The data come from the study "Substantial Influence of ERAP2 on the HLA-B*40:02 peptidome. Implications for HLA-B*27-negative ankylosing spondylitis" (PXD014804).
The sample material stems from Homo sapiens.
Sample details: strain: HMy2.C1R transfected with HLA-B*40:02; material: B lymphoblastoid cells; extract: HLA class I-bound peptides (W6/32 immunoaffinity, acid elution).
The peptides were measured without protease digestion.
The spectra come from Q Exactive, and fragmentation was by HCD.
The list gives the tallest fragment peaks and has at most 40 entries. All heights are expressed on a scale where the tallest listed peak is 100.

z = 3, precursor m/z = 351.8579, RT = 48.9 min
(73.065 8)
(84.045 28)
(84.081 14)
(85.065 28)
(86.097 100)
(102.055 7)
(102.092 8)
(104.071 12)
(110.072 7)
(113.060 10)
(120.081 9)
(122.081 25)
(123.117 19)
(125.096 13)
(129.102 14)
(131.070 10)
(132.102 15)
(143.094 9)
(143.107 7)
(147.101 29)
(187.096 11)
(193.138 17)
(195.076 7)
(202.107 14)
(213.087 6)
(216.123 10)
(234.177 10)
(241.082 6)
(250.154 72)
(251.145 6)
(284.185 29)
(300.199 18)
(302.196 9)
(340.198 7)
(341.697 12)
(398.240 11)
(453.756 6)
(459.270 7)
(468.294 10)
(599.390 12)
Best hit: EELDVKHAL
Confidence in the match: secure
Mods: none
Calculated mass: 1052.5502 Da
Precursor error: +1.6 ppm
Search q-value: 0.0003
Protein match: Structural maintenance of chromosomes protein 6 (SMC6, Q96SB8)
Protein's organism: Homo sapiens
Observed mass: 1052.552 Da
Matched peaks:
132.102	y1
340.198	y3
468.294	y4
284.185	y5²⁺
341.697	y6²⁺
398.240	y7²⁺
453.756	y8-H2O²⁺
241.082	b2-H2O
102.055	a1
84.045	immonium E-H2O
84.081	immonium K-NH3
86.097	immonium L/I
110.072	immonium H